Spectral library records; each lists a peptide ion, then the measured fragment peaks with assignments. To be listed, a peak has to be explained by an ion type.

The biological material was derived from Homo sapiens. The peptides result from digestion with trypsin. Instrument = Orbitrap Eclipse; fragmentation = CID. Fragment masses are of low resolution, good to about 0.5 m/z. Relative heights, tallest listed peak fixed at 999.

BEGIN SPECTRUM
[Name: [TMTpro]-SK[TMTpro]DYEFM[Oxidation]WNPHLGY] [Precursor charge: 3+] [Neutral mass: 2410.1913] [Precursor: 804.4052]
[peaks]
[470.4, 243] b3²⁺;
[586.3, 209] y5;
[587.3, 59] y5 isotope;
[616.4, 129] b5²⁺;
[687.6, 883] b11³⁺;
[725.3, 999] b12³⁺;
[744.3, 487] b13³⁺;
[763.5, 177] b7²⁺;
[856.6, 100] b8²⁺;
[913.7, 998] b9²⁺;
[1030.8, 78] b11²⁺
END SPECTRUM
Est. probability: 99%